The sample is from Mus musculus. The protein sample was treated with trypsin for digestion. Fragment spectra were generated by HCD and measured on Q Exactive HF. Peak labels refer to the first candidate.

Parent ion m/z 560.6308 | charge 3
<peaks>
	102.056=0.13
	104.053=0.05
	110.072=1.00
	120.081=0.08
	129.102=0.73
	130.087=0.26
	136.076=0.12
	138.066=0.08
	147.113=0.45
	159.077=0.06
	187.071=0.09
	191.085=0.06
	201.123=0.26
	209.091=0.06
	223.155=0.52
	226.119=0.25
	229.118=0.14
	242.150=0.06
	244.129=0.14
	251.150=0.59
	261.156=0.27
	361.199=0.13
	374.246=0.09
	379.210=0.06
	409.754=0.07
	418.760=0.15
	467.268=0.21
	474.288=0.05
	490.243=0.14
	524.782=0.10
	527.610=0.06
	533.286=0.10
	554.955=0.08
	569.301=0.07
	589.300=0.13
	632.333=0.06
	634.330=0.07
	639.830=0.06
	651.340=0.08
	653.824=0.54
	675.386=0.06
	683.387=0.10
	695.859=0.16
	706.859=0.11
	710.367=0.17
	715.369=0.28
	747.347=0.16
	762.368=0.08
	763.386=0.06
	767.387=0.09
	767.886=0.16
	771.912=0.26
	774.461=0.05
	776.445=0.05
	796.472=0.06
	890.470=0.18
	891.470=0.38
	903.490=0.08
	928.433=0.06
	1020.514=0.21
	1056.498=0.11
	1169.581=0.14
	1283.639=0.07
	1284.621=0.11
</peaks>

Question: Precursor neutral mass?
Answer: It comes to 1678.871 Da, via (m/z − 1.00728) × 3.

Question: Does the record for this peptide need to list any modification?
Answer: Yes, list deamidation on N8.

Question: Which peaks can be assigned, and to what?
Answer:
ion	m/z
imm(E)	102.06
imm(H)	110.07
y1-H2O	129.10
y1-NH3	130.09
y1	147.11
a2	223.16
internal LQ	242.15
y2-NH3	244.13
b2	251.15
y2	261.16
b3-H2O	361.20
b3	379.21
b7^2	409.75
b8^2	467.27
b4-H2O	474.29
b9^2	524.78
precursor-NH3^3	554.96
b10^2	589.30
y11^2	651.34
b11^2	653.82
y12-NH3^2	706.86
b12^2	710.37
y12^2	715.37
y6	747.35
b13^2	767.39
b13^2 M+1	767.89
y13^2	771.91

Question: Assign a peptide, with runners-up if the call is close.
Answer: HLQLAVRN[+0.9840]DEELNK (confidence 0.99)